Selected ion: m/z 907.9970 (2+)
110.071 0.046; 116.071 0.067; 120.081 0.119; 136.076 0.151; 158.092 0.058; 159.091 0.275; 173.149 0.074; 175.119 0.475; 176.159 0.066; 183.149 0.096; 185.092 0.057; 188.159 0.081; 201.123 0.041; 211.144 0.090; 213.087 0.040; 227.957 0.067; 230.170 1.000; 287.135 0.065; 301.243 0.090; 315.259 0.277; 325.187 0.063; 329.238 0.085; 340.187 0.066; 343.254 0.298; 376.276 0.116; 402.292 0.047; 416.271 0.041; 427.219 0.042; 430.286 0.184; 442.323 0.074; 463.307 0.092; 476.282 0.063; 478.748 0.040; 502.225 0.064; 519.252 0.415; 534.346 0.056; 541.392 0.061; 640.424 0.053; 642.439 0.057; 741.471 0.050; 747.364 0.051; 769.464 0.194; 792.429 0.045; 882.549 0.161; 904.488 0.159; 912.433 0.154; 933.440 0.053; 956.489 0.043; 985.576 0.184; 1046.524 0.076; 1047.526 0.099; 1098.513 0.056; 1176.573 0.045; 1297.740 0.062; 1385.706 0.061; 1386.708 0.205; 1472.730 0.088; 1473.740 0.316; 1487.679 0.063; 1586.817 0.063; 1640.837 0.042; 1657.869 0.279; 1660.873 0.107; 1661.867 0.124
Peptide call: (tmt)-ISPLELWLDNTER 0.99
Precursor mass error: +1.0 ppm
Explained intensity: 52%
Bonds covered: 8 of 12
From protein: Short stop, isoform H (shot, A1Z9J3)
Protein's organism: Drosophila melanogaster
Stretches of unproven order: P3-L4, L8-D9, N10-E12
Peak assignments: 158.092 y(1)-NH3 | 159.091 imm. W | 175.119 y(1) | 230.170 whole tag | 287.135 y(2)-NH3 | 315.259 a(1) | 340.187 int. PLE | 343.254 b(1) | 402.292 a(2) | 427.219 int. SPLE | 430.286 b(2) | 502.225 y(4)-NH3 | 519.252 y(4) | 640.424 b(4) | 741.471 a(5) | 747.364 y(6) | 769.464 b(5) | 882.549 b(6) | 933.440 y(7) | 1046.524 y(8) | 1047.526 y(8) isotope | 1385.706 y(11) | 1472.730 y(12)

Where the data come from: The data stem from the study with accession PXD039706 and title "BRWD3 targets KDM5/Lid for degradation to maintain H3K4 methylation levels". This one is from Drosophila melanogaster. Enzymatic digestion was performed using trypsin. Data were collected with HCD fragmentation on Orbitrap Fusion.